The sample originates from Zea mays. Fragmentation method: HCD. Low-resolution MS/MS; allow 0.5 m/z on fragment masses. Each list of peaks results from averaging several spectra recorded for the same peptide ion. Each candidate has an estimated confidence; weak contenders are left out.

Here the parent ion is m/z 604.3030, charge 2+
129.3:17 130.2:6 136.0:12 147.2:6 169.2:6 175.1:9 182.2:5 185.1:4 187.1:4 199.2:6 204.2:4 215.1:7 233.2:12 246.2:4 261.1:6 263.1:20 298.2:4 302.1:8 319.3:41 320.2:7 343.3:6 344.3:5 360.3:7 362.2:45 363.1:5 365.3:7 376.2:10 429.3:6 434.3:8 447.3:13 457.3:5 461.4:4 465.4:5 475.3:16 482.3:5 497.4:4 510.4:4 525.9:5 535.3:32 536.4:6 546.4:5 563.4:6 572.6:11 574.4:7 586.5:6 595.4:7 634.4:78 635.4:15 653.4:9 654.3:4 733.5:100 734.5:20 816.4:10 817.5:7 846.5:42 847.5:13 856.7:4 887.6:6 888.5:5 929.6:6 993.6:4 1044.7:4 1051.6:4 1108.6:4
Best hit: VDM[+15.9949]IVVTDGSR [99%]
Modifications: oxidation on M3 | Theoretical neutral mass: 1206.5914 Da | Stretches of unproven order: G9-S10
Peak annotations:
175.1	y(1)
319.3	y(3)
434.3	y(4)
535.3	y(5)
634.4	y(6)
733.5	y(7)
846.5	y(8)
993.6	y(9)
497.4	y(9)(2+)
1108.6	y(10)
215.1	b(2)
362.2	b(3)
475.3	b(4)
574.4	b(5)
302.1	y(3)-NH3
457.3	b(4)-H2O
187.1	a(2)
447.3	a(4)
595.4	prec-H2O(2+)
363.1	b(3) iso1
536.4	y(5) iso1
635.4	y(6) iso1
734.5	y(7) iso1
847.5	y(8) iso1